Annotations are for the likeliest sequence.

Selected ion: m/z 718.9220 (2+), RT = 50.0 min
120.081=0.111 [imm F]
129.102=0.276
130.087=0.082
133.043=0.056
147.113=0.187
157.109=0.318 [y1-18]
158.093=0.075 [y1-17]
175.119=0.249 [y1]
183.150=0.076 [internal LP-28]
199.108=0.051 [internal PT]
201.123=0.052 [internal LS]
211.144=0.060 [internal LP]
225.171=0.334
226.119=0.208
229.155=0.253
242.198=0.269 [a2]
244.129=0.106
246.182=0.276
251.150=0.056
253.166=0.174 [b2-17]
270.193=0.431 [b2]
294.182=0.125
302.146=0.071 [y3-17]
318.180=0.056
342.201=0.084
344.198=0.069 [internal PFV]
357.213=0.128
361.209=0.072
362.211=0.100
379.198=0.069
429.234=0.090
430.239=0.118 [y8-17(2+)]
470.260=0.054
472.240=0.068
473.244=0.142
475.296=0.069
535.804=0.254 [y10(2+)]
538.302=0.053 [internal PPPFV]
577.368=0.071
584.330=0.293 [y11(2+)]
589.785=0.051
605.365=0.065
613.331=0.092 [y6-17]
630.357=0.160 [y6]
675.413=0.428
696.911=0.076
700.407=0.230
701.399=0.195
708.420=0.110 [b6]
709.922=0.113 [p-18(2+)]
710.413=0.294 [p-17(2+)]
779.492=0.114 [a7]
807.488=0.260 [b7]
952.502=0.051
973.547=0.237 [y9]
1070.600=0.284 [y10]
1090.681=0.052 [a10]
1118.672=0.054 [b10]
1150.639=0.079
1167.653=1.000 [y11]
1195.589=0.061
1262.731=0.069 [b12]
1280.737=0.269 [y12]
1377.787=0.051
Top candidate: RLPPPFVPTLSGR, 99%
Mods: none | Molecular formula: C67H109N19O16 | Calculated mass: 1435.8300 Da | Intensity explained: 58% | Bonds covered: 8 of 12 | Taxon: Homo sapiens | Residues the ladder does not order: P5-F6, P8-L10, S11-G12

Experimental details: Material from Homo sapiens was analysed. Conditions of this sample: clinical group: histologically normal; time: adult; material: CD4+ T cells; extract: basic reversed-phase peptide fractionation; method: basic reversed-phase fractionation, LTQ Orbitrap Elite; fraction: 02. Enzymatic digestion was performed using trypsin. Ions fragmented via HCD.